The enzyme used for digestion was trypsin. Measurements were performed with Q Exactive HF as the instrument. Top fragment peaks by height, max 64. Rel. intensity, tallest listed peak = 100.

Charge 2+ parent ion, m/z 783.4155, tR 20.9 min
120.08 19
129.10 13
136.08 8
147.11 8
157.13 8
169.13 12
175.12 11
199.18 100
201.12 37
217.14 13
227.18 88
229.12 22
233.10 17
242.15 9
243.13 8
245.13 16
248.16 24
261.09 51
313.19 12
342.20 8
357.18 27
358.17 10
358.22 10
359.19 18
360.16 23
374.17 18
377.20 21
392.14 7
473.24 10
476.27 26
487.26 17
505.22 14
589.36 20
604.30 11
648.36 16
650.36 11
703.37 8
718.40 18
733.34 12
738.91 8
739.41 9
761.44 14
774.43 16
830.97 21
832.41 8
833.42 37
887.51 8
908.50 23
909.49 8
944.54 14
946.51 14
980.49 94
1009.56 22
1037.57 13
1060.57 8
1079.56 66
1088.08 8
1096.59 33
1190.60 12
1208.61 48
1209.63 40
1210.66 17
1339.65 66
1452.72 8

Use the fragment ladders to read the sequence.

The neutral mass is 1564.816 Da for the 2+ precursor at m/z 783.4155.

y series, C-terminal end first, starting from the mass of water plus a proton (19.018):
y1 147.11: +128.09 = K
y2 248.16: +101.05 = T
y3 377.20: +129.04 = E
y4 476.27: +99.07 = V
y5 589.36: +113.09 = L/I
y6 718.40: +129.04 = E
y7 833.42: +115.02 = D
y8 980.49: +147.07 = F
y9 1079.56: +99.07 = V
y10 1208.61: +129.05 = E
y11 1339.65: +131.04 = M
Taking the last y ion from MH+ leaves 226.17 = maybe L/I + L/I

From a start of one proton (1.007), the b ions read from the N-terminal end:
b2 227.18: +226.17 = maybe L/I + L/I
b3 358.22: +131.04 = M
b4 487.26: +129.04 = E

Sequence with mass gaps: [gap 226.17]MEVFDELVETK. L stands for leucine or isoleucine, which have the same mass.

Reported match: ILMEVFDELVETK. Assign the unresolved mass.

The gap of 226.17 is IL, calculated 226.168.
Total: 1564.806 Da calculated, 1564.816 Da from the precursor.

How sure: fairly high
Ions assigned:
m/z 120.08: imm. F
m/z 129.10: y1-H2O
m/z 147.11: y1
m/z 199.18: a2
m/z 201.12: int(EV-CO)
m/z 217.14: int(LM-CO)
m/z 227.18: b2
m/z 229.12: int(EV)
m/z 233.10: int(ME-CO)
m/z 243.13: int(EL)
m/z 245.13: int(LM)
m/z 248.16: y2
m/z 261.09: int(ME)
m/z 342.20: int(ELV)
m/z 358.22: b3
m/z 359.19: y3-H2O
m/z 360.16: int(MEV)
m/z 374.17: int(LME)
m/z 377.20: y3
m/z 392.14: int(FDE)
m/z 473.24: int(LMEV)
m/z 476.27: y4
m/z 487.26: b4
m/z 589.36: y5
m/z 718.40: y6
m/z 833.42: y7
m/z 980.49: y8
m/z 1079.56: y9
m/z 1190.60: y10-H2O
m/z 1208.61: y10
m/z 1339.65: y11